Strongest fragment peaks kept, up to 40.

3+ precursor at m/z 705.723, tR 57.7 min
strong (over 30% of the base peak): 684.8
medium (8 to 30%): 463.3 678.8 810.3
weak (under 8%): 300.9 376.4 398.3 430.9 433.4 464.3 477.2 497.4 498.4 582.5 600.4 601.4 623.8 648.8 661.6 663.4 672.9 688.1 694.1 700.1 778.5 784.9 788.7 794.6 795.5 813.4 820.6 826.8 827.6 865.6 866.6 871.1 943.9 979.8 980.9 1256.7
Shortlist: {"[TMT6plex]-PAVPTVASSTDM[Oxidation]LHSK[TMT6plex]": 0.99}
Formula: C86[13C]8H157N21[15N]2O29S
Calculated monoisotopic mass: 2114.1447 Da
Explained intensity: 25%
Species: Homo sapiens
Observed mass: 2114.147 Da
Matched peaks:
ion	m/z
y2	463.3
y13++	810.3
b3	497.4
y3	600.4
y1	376.4
b2	398.3
b3 13C	498.4
y10++	661.6
b6	794.6
y5++	430.9
y3++	300.9
b7	865.6
y2 13C	464.3
b7 13C	866.6

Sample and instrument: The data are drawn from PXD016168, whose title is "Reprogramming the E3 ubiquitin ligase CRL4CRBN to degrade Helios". Sample from Homo sapiens. The sample: run type: fraction series; strain: Jurkat; material: cells; health: T-cell acute lymphoblastic leukemia cell line; time: 4 hours; tmt channels: vehicle (DMSO) x3, ALV1 1 µM, ALV2 1 µM; fraction: 11. Digest: trypsin. The mass spectrometer used was Orbitrap Fusion Lumos, with CID as the fragmentation method. Low-resolution MS/MS; allow 0.5 m/z on fragment masses.